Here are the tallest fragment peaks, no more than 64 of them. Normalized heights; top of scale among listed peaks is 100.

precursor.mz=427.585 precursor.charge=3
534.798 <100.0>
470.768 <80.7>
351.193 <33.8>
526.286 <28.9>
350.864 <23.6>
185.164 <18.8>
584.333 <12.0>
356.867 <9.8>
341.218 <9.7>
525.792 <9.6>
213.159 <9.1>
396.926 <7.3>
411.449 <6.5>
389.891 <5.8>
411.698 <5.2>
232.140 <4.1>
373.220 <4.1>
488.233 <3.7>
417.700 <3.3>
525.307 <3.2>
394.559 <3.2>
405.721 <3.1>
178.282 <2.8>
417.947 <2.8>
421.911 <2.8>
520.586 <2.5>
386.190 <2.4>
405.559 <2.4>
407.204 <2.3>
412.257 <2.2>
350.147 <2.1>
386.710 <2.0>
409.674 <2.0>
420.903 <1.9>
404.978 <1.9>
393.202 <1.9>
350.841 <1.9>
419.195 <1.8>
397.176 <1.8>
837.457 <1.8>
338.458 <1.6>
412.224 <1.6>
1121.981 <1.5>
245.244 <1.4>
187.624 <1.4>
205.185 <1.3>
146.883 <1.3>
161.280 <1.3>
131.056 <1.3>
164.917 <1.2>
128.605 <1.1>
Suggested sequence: LVQPTKRPEGR
Match confidence: high, 99%
Close rivals: n/a
Theoretical neutral mass: 1279.7361 Da | Backbone bonds with an ion: 5 of 10 | Protein match: Enhancer of rudimentary homolog (Erh, P84089) | Position in protein: 7-17 | Taxon: Mus musculus | Neutral mass: 1279.733 Da | Order not shown by the fragments: P4-R7, P8-E9, G10-R11
What each peak is:
- 185.164: a(2)
- 213.159: b(2)
- 232.140: y(2)
- 341.218: b(3)
- 356.867: y(9)^3+
- 389.891: y(10)^3+
- 412.257: b(7)^2+
- 421.911: parent-17^3+
- 470.768: y(8)^2+
- 525.307: b(9)^2+
- 525.792: y(9)-18^2+
- 526.286: y(9)-17^2+
- 534.798: y(9)^2+
- 584.333: y(10)^2+

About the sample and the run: Organism: Mus musculus. Conditions of this sample: strain: mouse embryonic stem cells; material: nuclear extract; treatment: DSSO cross-linking; extract: anti-ARID1A immunoprecipitation, high-pH reversed-phase fractionated. Protease: trypsin. The instrument in this experiment was Orbitrap Fusion Lumos; ions were fragmented by CID.